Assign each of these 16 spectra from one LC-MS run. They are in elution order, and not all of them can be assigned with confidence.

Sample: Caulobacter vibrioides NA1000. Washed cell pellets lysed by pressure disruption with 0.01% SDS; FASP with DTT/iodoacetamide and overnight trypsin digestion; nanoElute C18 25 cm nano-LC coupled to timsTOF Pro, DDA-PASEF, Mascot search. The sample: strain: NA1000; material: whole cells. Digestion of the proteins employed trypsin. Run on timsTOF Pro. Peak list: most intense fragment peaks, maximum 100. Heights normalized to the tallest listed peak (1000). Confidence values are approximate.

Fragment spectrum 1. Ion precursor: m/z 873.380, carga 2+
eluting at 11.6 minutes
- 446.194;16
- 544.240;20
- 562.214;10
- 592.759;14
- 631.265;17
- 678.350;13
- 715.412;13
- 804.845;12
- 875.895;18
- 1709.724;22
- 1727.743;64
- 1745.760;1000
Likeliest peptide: HNGHDAAQGQVSSTEAH
Confidence: highly likely
Bonds covered: 4 of 16
Protein: Efflux pump membrane transporter (acrB2, A0A0H3C4R5)
Position in protein: 1035-1051
Organism: Caulobacter vibrioides
Order not shown by the fragments: N2-H4, D5-V11, S13-H17
Fragment annotation: y5 = 544.240, y6 = 631.265, y16²⁺ = 804.845, b4 = 446.194, b12-H2O²⁺ = 592.759, precursor = 1745.760

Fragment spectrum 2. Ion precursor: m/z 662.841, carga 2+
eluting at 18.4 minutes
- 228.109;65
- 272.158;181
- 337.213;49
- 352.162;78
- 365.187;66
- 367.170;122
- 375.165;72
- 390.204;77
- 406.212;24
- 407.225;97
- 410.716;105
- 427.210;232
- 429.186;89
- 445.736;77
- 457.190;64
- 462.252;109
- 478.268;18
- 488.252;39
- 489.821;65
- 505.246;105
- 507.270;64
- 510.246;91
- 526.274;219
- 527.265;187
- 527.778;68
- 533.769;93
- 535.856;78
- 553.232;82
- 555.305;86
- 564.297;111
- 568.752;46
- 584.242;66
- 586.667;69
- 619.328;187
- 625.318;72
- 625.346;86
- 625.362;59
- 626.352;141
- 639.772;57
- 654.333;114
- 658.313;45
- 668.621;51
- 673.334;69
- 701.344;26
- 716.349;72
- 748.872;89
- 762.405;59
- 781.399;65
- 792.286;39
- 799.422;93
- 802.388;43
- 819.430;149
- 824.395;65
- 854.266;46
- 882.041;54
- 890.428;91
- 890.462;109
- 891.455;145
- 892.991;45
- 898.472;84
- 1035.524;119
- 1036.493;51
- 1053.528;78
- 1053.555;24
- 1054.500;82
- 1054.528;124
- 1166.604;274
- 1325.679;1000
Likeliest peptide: SALYAGHVVHDR
Confidence: almost certain
Bonds covered: 10 of 11
Protein: Ribosomal-protein-alanine acetyltransferase (CCNA_02682, A0A0H3CB59)
Position in protein: 5-16
Organism: Caulobacter vibrioides
Order not shown by the fragments: D11-R12
Fragment annotation: y3 = 427.210, y4 = 526.274, y5 = 625.346, y6 = 762.405, y7 = 819.430, y8 = 890.462, y8²⁺ = 445.736, y9 = 1053.528, y9²⁺ = 527.265, y10 = 1166.604, y11²⁺ = 619.328, b3 = 272.158, b8 = 799.422, b9 = 898.472, b10 = 1035.524, y7-NH3 = 802.388, y9-NH3 = 1036.493, b5-H2O = 488.252, b8-H2O = 781.399, precursor-NH3²⁺ = 654.333, internal VHD = 352.162, internal YAGH = 429.186

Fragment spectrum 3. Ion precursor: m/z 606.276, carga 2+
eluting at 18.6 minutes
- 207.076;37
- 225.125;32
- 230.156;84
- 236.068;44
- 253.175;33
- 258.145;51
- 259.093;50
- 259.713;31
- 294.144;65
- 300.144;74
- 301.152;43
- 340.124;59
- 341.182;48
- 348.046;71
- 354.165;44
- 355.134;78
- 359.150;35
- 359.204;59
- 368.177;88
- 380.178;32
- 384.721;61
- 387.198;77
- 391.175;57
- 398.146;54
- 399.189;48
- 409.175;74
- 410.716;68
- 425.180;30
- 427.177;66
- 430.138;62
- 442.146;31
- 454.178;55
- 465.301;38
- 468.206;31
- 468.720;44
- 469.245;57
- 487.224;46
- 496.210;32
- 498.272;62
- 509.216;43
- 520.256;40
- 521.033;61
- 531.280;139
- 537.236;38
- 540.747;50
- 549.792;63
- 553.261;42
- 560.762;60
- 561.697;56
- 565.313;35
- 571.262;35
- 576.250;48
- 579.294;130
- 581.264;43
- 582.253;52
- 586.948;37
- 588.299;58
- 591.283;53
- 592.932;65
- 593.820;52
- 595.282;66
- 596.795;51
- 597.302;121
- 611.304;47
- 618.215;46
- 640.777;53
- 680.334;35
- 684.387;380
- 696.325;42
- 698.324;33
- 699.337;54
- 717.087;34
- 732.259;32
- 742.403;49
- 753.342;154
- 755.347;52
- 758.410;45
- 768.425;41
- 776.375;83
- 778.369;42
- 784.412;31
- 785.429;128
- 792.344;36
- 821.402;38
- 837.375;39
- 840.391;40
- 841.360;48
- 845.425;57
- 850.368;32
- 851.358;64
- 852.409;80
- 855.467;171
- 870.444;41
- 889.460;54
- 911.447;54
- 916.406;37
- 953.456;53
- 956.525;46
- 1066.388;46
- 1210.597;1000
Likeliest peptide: EELSGTVSDM(+15.99)K
Confidence: highly likely
Bonds covered: 8 of 10
Protein: DNA-directed RNA polymerase subunit beta' (rpoC, Q9AAU1)
Position in protein: 205-215
Organism: Caulobacter vibrioides
Order not shown by the fragments: M10-K11
Fragment annotation: y2 = 294.144, y3 = 409.175, y4 = 496.210, y5 = 595.282, y6 = 696.325, y7 = 753.342, y8 = 840.391, y9 = 953.456, b2 = 259.093, y5-CH4SO = 531.280, y7-H2O²⁺ = 368.177, y8-CH4SO = 776.375, y9-CH4SO = 889.460, y9-NH3²⁺ = 468.720, b3-H2O = 354.165, b7-H2O = 698.324

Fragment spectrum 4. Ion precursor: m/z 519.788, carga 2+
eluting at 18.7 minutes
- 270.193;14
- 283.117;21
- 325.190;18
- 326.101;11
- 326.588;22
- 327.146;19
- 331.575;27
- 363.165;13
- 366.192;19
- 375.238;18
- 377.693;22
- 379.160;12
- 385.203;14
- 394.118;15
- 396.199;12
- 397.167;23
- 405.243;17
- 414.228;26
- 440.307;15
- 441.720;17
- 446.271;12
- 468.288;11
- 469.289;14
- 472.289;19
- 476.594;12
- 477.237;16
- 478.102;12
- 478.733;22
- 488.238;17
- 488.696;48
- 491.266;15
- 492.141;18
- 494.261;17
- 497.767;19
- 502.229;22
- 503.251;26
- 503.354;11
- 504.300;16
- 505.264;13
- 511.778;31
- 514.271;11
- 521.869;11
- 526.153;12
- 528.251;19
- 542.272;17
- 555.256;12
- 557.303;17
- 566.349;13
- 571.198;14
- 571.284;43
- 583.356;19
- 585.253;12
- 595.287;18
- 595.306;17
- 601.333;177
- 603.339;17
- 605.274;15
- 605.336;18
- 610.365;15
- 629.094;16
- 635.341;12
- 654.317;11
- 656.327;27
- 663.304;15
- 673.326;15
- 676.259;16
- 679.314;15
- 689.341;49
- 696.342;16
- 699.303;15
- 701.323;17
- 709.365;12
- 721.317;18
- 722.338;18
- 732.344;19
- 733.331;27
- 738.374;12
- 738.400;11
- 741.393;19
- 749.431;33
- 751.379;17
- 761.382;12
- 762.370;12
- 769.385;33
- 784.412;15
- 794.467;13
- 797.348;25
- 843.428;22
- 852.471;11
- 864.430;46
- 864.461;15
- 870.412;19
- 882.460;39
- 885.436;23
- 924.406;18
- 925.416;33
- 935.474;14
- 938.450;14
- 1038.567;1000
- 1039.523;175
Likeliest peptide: RLPTPPSDR
Confidence: highly likely
Bonds covered: 5 of 8
Protein: Patatin family phospholipase domain protein (CCNA_03602, A0A0H3CCM4)
Position in protein: 28-36
Organism: Caulobacter vibrioides
Order not shown by the fragments: P3-T4, P5-S7
Fragment annotation: y5 = 571.284, y7 = 769.385, y8 = 882.460, b2 = 270.193, b4 = 468.288, b7 = 749.431, b8 = 864.461, y6-H2O = 654.317, y7-H2O = 751.379, precursor = 1038.567

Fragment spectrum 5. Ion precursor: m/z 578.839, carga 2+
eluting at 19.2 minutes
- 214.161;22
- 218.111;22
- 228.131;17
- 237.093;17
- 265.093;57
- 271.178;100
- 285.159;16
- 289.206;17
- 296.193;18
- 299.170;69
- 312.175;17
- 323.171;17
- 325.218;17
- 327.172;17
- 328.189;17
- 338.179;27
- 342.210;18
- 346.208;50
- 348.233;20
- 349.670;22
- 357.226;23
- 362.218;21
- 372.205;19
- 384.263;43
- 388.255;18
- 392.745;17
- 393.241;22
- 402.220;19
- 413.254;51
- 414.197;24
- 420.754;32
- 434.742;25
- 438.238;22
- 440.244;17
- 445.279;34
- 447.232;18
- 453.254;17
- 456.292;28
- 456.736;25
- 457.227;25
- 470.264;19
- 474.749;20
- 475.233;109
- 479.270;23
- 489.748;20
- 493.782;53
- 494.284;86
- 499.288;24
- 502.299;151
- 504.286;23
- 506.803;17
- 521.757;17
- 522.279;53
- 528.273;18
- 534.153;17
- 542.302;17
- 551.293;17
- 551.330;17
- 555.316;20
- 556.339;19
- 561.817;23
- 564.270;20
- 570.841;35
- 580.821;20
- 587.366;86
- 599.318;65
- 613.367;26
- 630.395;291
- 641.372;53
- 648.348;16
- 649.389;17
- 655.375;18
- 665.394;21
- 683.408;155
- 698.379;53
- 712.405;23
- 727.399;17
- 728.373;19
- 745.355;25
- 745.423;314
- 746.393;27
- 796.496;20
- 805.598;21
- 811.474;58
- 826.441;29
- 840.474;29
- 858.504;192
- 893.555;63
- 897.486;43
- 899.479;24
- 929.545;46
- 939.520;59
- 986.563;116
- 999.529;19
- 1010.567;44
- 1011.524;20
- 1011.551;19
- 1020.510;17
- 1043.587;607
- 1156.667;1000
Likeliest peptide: IGGAIDKGVGAAK
Confidence: almost certain
Bonds covered: 12 of 12
Protein: UPF0337 protein CC_0938 (CC_0938, Q9A9N8)
Position in protein: 8-20
Organism: Caulobacter vibrioides
Order not shown by the fragments: none
Fragment annotation: y4 = 346.208, y5 = 445.279, y6 = 502.299, y7 = 630.395, y8 = 745.423, y9 = 858.504, y10 = 929.545, y11 = 986.563, y11²⁺ = 493.782, y12 = 1043.587, b3 = 228.131, b4 = 299.170, b7 = 655.375, b7²⁺ = 328.189, b8 = 712.405, b9 = 811.474, b10²⁺ = 434.742, b11 = 939.520, b11²⁺ = 470.264, b12 = 1010.567, y3-H2O = 271.178, y7-NH3 = 613.367, y8-H2O = 727.399, y9-H2O²⁺ = 420.754, precursor = 1156.667

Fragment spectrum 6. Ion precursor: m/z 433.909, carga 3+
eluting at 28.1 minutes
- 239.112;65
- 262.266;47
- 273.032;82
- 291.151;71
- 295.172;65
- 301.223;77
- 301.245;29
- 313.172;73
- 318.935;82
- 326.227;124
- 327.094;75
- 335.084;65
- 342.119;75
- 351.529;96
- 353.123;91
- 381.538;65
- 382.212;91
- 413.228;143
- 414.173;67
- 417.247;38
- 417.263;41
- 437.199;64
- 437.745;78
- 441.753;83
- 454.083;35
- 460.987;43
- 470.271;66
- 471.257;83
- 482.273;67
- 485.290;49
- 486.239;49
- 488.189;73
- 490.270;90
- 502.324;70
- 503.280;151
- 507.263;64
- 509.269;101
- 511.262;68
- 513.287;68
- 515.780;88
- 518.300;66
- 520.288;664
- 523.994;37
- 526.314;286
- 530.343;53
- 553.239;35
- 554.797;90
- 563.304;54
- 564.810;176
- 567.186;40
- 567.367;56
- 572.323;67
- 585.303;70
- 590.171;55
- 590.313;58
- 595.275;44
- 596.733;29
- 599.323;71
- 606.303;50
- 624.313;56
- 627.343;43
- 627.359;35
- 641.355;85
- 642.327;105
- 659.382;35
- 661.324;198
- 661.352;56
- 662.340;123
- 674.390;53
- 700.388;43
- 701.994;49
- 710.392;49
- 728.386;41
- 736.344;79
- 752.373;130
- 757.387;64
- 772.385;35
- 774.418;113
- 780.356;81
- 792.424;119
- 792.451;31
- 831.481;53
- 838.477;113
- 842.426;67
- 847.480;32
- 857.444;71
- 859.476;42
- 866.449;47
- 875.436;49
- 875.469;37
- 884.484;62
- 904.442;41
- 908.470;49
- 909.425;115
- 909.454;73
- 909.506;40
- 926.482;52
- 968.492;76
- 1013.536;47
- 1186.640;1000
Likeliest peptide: LFLREDLTHR
Confidence: almost certain
Bonds covered: 8 of 9
Protein: LysR-family transcriptional regulator (CCNA_03811, A0A0H3CCL0)
Position in protein: 125-134
Organism: Caulobacter vibrioides
Order not shown by the fragments: T8-H9
Fragment annotation: y3 = 413.228, y4 = 526.314, y7 = 926.482, y8²⁺ = 520.288, y9 = 1186.640, b4 = 530.343, b5 = 659.382, b6 = 774.418, b9²⁺ = 563.304, y5-NH3 = 624.313, y6-H2O = 752.373, y7-H2O = 908.470, y7-NH3 = 909.454, y9-NH3²⁺ = 585.303, b6-NH3 = 757.387, b9-NH3²⁺ = 554.797, internal FLR = 417.263

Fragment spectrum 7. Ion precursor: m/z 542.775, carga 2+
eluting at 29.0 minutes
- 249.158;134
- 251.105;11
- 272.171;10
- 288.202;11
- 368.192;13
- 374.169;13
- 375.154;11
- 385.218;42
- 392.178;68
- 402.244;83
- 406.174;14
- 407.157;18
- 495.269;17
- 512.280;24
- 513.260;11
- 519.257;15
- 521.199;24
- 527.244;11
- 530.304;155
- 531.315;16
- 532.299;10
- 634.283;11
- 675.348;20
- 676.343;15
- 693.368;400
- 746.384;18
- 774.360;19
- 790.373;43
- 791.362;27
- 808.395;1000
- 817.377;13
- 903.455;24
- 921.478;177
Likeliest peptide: YVEGAAVGYR
Confidence: about even
Fragment annotation: y7 = 693.368, y9 = 921.478, b3 = 392.178, y7-NH3 = 676.343, y9-H2O = 903.455, b3-H2O = 374.169

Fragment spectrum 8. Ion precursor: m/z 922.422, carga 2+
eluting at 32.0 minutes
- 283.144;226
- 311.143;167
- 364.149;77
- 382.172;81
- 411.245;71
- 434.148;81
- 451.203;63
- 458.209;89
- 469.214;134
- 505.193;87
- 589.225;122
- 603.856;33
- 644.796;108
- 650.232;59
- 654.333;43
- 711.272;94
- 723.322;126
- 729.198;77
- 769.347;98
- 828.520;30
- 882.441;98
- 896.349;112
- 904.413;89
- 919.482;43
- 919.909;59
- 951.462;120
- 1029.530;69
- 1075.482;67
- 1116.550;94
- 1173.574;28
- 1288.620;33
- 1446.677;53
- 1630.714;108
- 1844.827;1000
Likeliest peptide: YFASSDGSFIDQDVHR
Confidence: almost certain
Bonds covered: 11 of 15
Protein: Zinc metalloprotease (CCNA_02914, A0A0H3CAA6)
Position in protein: 194-209
Organism: Caulobacter vibrioides
Order not shown by the fragments: Y1-F2, Q12-D13, V14-R16
Fragment annotation: y3 = 411.245, y5 = 654.333, y6 = 769.347, y7 = 882.441, y8 = 1029.530, y9 = 1116.550, y10 = 1173.574, y11²⁺ = 644.796, b2 = 311.143, b3 = 382.172, b4 = 469.214, b10 = 1075.482, y13-NH3²⁺ = 723.322, b4-H2O = 451.203, a2 = 283.144

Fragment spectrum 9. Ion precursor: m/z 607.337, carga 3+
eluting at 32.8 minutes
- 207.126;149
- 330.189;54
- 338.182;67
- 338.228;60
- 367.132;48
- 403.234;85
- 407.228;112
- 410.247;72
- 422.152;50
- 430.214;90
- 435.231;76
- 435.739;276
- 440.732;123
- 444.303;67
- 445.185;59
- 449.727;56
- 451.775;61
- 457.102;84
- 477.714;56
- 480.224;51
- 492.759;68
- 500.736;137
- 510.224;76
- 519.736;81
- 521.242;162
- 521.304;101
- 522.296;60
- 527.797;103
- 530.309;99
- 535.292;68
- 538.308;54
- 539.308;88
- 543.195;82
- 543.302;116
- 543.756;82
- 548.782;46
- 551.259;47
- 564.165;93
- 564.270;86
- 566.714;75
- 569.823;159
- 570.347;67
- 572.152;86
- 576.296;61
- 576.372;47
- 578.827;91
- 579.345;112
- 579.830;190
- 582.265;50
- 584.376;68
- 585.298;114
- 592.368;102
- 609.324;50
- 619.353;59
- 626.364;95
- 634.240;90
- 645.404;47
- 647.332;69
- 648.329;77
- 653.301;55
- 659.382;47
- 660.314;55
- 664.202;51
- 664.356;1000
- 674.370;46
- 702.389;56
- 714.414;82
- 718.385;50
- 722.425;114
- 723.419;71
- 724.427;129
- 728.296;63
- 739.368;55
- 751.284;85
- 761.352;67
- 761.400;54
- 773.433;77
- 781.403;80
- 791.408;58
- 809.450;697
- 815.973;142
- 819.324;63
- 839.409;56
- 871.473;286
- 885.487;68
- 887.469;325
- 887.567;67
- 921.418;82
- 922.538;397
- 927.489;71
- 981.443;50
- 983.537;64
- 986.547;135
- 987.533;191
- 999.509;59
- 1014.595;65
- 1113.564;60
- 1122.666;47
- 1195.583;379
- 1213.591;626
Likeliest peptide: RAHAIDPHISIATVYR
Confidence: almost certain
Bonds covered: 8 of 15
Protein: Ferric uptake regulation protein (fur, A0A0H3C2M1)
Position in protein: 41-56
Organism: Caulobacter vibrioides
Order not shown by the fragments: R1-D6, T13-V14, Y15-R16
Fragment annotation: y2 = 338.182, y4 = 538.308, y5 = 609.324, y6 = 722.425, y7 = 809.450, y8 = 922.538, y9²⁺ = 530.309, y10²⁺ = 578.827, b6 = 664.356, b7 = 761.400, b8²⁺ = 449.727, y9-H2O²⁺ = 521.304, y10-H2O²⁺ = 569.823, b6-NH3 = 647.332, b8-H2O²⁺ = 440.732, internal PHISIA = 619.353

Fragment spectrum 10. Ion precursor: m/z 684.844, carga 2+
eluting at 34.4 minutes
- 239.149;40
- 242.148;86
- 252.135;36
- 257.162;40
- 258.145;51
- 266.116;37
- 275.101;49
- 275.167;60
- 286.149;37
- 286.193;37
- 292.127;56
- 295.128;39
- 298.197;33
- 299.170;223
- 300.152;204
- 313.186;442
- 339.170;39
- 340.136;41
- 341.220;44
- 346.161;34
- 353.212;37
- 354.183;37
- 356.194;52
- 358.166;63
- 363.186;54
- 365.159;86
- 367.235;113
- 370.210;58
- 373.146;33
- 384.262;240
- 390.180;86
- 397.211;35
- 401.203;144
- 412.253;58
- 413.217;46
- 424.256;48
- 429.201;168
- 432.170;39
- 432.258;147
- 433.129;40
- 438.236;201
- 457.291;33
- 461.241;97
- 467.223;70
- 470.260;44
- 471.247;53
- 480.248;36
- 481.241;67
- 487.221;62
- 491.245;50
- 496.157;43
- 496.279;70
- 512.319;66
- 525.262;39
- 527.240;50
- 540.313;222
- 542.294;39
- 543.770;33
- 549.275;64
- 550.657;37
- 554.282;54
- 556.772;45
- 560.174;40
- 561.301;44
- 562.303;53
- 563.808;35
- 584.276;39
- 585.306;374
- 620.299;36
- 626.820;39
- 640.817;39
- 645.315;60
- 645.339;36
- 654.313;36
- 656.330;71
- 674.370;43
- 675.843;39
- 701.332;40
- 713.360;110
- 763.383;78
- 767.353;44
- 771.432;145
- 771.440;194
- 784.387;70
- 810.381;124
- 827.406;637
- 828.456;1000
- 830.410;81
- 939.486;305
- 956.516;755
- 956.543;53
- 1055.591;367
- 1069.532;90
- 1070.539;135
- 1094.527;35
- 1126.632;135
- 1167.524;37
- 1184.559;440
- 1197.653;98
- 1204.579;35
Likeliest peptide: AINLASDVM(+15.99)AYGK
Confidence: highly likely
Bonds covered: 4 of 12
Protein: histidine kinase (cenK, A0A0H3C509)
Position in protein: 311-323
Organism: Caulobacter vibrioides
Order not shown by the fragments: A1-I2, A5-M9, A10-K13
Fragment annotation: y4 = 438.236, y10 = 1070.539, y11 = 1184.559, b3 = 299.170, b4 = 412.253, y10-NH3²⁺ = 527.240, y11-NH3 = 1167.524, y11-NH3²⁺ = 584.276, y12-NH3²⁺ = 640.817, b12-H2O = 1204.579, a4 = 384.262, precursor-H2O²⁺ = 675.843
Looks chimeric with: GLAAVQGPLETGVR [z=2] - b3 = 242.148, b4 = 313.186, y4 = 432.258, b6 = 540.313, y5 = 561.301, y7 = 771.432, y8 = 828.456, y9 = 956.516, y12 = 1197.653

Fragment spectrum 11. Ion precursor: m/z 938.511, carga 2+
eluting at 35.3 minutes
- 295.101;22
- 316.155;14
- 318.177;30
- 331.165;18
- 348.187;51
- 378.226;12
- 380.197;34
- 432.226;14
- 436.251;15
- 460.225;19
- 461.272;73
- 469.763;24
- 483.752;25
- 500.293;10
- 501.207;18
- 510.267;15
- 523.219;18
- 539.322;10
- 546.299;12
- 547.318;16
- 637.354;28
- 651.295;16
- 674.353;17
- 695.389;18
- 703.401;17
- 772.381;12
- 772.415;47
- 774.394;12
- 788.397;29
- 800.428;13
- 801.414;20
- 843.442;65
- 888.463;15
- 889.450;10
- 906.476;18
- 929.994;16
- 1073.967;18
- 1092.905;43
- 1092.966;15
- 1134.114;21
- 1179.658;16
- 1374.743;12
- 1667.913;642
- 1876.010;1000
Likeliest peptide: HAPPVAAGAAPSFQLISNK
Confidence: highly likely
Bonds covered: 6 of 18
Protein: Ribosomal RNA small subunit methyltransferase H (rsmH, B8H0A2)
Position in protein: 258-276
Organism: Caulobacter vibrioides
Order not shown by the fragments: H1-A2, P3-V5, A6-A9, P11-L15, S17-K19
Fragment annotation: y3 = 348.187, y4 = 461.272, y14 = 1374.743, y17 = 1667.913, b9 = 772.415, b10 = 843.442, y3-NH3 = 331.165, precursor-NH3²⁺ = 929.994, precursor = 1876.010

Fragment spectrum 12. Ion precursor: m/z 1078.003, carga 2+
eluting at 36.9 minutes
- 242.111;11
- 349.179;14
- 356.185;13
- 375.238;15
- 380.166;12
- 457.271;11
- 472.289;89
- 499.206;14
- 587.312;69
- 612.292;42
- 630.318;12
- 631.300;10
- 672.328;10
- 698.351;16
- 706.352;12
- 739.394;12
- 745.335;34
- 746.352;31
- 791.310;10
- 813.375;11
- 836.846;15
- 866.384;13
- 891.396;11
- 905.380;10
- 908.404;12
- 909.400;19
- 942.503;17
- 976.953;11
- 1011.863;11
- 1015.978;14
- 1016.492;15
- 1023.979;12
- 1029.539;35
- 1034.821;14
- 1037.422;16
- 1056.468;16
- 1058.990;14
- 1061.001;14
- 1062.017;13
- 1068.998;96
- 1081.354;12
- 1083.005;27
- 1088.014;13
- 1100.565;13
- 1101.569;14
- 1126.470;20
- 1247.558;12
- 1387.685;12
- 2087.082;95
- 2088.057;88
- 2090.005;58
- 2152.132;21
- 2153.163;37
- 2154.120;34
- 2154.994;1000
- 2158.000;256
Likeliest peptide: TTGADLADYM(+15.99)ASNLQDPLSR
Confidence: almost certain
Bonds covered: 10 of 19
Protein: Efflux pump membrane transporter (acrB2, A0A0H3C4R5)
Position in protein: 150-169
Organism: Caulobacter vibrioides
Order not shown by the fragments: G3-A7, N13-Q15, L18-R20
Fragment annotation: y3 = 375.238, y4 = 472.289, y5 = 587.312, y8 = 942.503, y9 = 1029.539, y10 = 1100.565, y18²⁺ = 976.953, b7 = 630.318, b8 = 745.335, b9 = 908.404, b11 = 1126.470, y6-NH3 = 698.351, b3-H2O = 242.111, b7-H2O = 612.292, b10-H2O = 1037.422, precursor-H2O²⁺ = 1068.998, precursor = 2154.994, y10 isotope = 1101.569

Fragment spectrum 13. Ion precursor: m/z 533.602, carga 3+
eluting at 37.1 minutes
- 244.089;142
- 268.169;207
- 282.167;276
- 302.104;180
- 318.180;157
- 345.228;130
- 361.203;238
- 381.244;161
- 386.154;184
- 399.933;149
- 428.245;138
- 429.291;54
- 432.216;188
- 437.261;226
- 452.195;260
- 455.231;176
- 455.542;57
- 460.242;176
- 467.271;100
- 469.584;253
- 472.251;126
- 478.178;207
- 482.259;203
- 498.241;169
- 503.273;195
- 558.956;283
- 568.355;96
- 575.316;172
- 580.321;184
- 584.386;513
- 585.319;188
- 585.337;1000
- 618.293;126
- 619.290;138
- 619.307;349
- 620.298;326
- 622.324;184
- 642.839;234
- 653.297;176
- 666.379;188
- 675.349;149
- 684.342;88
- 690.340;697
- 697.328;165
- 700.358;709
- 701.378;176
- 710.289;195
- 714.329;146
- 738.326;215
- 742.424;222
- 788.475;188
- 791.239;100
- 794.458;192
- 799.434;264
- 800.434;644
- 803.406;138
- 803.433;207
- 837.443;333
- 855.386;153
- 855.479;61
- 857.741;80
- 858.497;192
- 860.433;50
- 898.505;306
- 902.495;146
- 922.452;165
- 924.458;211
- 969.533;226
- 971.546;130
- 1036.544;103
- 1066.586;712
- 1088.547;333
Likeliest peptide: GADAPVGEVLAGNLC(+57.02)R
Confidence: highly likely
Bonds covered: 7 of 15
Protein: Xanthine dehydrogenase small subunit (CCNA_02702, A0A0H3CB95)
Position in protein: 133-148
Organism: Caulobacter vibrioides
Order not shown by the fragments: G1-D3, P5-V6, G7-E8, G12-R16
Fragment annotation: y5 = 619.290, y6 = 690.340, y7 = 803.406, y8 = 902.495, y10 = 1088.547, y12²⁺ = 642.839, b3 = 244.089, b8 = 697.328, y11-H2O²⁺ = 585.319

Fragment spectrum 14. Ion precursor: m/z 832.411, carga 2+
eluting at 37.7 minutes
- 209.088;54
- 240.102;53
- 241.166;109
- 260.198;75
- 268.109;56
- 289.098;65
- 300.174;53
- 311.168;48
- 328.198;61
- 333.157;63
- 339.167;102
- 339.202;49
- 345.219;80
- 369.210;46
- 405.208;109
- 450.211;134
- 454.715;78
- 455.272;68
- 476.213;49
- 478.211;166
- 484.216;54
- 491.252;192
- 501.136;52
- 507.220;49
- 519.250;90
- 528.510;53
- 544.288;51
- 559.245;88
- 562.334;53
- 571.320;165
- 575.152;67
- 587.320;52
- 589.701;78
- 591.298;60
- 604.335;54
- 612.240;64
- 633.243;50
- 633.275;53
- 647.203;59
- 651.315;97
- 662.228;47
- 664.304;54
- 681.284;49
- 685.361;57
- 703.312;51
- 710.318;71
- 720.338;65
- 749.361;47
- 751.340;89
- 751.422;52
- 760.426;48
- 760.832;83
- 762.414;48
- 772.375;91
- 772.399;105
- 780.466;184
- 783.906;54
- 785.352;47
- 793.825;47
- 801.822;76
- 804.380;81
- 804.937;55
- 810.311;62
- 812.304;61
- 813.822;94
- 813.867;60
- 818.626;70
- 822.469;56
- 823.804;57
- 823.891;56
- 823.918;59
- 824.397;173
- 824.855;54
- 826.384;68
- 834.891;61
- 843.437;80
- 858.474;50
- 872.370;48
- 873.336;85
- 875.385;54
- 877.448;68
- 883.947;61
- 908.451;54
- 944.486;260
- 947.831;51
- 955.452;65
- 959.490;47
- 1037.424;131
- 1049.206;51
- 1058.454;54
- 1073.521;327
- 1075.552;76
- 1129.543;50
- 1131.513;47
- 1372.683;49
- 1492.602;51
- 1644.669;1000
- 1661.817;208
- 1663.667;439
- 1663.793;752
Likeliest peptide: WSGFIETASNPEGLR
Confidence: almost certain
Bonds covered: 8 of 14
Protein: Endoglucanase H (CCNA_02137, A0A0H3C9N9)
Position in protein: 893-907
Organism: Caulobacter vibrioides
Order not shown by the fragments: W1-F4, P11-E12, G13-R15
Fragment annotation: y3 = 345.219, y5 = 571.320, y6 = 685.361, y7 = 772.399, y8 = 843.437, y9 = 944.486, y10 = 1073.521, b4 = 478.211, b5 = 591.298, b6 = 720.338, y3-NH3 = 328.198, y13-H2O = 1372.683, precursor-NH3²⁺ = 823.891

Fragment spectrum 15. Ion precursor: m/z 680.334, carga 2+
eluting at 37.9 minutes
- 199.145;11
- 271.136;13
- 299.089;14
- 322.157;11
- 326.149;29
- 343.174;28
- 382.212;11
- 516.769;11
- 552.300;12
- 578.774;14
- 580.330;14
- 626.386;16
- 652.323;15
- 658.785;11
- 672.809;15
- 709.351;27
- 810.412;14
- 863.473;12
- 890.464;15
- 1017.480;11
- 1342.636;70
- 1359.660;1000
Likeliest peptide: RADAFFGAWYR
Confidence: about even
Fragment annotation: y5 = 652.323, y8 = 1017.480, b3 = 343.174, b3-NH3 = 326.149, precursor = 1359.660

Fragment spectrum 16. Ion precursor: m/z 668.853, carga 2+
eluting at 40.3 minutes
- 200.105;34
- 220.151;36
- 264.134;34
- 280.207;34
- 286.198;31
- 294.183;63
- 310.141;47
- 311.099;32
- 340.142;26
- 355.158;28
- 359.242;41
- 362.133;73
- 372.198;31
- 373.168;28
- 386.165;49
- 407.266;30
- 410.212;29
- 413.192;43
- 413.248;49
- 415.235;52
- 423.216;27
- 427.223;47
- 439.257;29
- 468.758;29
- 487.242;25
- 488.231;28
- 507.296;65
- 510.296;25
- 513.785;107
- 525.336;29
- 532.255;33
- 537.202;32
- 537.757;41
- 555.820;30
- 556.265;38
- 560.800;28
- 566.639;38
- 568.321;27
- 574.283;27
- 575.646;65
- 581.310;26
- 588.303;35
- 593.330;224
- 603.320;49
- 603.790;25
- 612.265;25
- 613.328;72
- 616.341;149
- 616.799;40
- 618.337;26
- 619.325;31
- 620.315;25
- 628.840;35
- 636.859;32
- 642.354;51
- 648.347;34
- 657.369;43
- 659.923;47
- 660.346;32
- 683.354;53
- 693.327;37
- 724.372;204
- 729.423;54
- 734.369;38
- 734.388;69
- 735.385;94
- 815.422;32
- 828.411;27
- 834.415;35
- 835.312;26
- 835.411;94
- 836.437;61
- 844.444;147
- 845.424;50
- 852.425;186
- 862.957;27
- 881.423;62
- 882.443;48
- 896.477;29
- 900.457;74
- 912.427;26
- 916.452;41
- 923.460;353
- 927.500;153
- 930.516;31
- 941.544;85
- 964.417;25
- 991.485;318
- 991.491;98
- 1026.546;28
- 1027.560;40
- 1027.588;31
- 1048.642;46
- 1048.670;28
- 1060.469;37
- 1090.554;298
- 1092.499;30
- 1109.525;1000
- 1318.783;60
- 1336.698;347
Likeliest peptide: VFVM(+15.99)DLEQALR
Confidence: highly likely
Bonds covered: 7 of 10
Protein: Nitrogen regulatory protein P-II (glnC, A0A0H3C637)
Position in protein: 91-101
Organism: Caulobacter vibrioides
Order not shown by the fragments: E7-Q8, A9-R11
Fragment annotation: y3 = 359.242, y5 = 616.341, y6 = 729.423, y7 = 844.444, y8 = 991.491, y9 = 1090.554, y10²⁺ = 619.325, y8-H2O²⁺ = 487.242, precursor-NH3²⁺ = 660.346, precursor = 1336.698
Looks chimeric with: LIGEAQMGELFK [z=2] - y2 = 294.183, y3 = 407.266, y5 = 593.330, y6 = 724.372, y7 = 852.425, y8 = 923.460, y10 = 1109.525